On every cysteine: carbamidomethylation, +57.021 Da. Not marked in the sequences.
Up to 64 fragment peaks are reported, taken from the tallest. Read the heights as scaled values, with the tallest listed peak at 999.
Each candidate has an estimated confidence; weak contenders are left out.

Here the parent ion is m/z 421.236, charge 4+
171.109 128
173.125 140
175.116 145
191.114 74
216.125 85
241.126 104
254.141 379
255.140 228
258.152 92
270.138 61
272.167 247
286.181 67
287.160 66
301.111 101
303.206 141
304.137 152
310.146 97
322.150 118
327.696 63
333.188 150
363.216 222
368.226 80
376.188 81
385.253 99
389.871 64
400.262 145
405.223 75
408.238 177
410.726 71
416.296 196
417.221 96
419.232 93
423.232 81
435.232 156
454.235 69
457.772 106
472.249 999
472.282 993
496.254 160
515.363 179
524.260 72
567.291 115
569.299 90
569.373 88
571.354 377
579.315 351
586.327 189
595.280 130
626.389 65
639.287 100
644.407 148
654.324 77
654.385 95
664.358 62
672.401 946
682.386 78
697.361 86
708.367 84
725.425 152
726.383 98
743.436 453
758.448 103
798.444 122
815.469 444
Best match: TRVDPQAVGNEVLKR (very high)
PTMs: none; Formula: C71H124N24O23; Monoisotopic mass: 1680.9271 Da; Intensity explained: 29%; Cleavages seen: 11 of 14; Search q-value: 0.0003; From protein: Internal virion protein (gp36, A9J7C3); Protein positions: 689-703; Organism: Pseudomonas phage; Residues the ladder does not order: T1-R2, V3-D4, L13-K14
Peak identities: b4 472.249, y7 815.469, y3 416.296, y4 515.363, y7 2+ 408.238, y5 644.407, y1 175.116, y7-NH3 798.444, y8 2+ 457.772, b2-NH3 241.126, y6 758.448, GNE internal 301.111, b2 258.152, b5 569.299, b6 697.361, b7-NH3 2+ 376.188, b4-H2O 454.235, y5-H2O 626.389

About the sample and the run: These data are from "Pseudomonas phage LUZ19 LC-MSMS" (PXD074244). Origin (species): Pseudomonas phage LUZ19. Enzymatic digestion was performed using trypsin. The mass spectrometer was impact II.